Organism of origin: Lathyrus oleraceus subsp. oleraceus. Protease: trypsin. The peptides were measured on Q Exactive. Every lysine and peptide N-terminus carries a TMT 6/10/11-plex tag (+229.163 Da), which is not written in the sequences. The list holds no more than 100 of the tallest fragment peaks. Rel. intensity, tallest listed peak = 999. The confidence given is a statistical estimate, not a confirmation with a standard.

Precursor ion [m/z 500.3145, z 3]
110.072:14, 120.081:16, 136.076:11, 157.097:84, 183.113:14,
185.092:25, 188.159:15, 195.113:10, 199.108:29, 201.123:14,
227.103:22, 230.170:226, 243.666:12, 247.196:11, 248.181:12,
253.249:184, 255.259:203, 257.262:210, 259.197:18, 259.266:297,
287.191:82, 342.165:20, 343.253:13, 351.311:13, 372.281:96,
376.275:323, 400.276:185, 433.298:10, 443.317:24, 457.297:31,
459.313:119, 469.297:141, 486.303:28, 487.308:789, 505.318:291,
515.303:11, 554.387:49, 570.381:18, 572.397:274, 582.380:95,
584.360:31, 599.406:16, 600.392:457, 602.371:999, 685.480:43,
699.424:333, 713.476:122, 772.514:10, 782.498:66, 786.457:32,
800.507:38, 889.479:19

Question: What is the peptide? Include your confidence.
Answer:
* GLSIISPPEK: 99%

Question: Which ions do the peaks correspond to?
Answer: internal SP-CO at 157.10, internal LS-H2O at 183.11, internal SP at 185.09, internal PP at 195.11, internal PE-CO at 199.11, internal LS at 201.12, internal PE at 227.10, cleaved tag at 230.17, a1 at 259.20, b1 at 287.19, a2 at 372.28, y1 at 376.28, b2 at 400.28, a3 at 459.31, b3-H2O at 469.30, b3 at 487.31, y2 at 505.32, a4 at 572.40, b4-H2O at 582.38, y3-H2O at 584.36, b4 at 600.39, y3 at 602.37, a5 at 685.48, y4 at 699.42, b5 at 713.48, a6 at 772.51, b6-H2O at 782.50, y5 at 786.46, b6 at 800.51

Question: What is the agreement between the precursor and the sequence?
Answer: The error is +3.0 ppm relative to the theoretical m/z of 500.3130.

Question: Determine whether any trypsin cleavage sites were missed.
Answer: No site was missed.

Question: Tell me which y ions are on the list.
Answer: y1, y2, y3, y4 and y5.

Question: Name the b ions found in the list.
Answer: b1, b2, b3, b4, b5 and b6.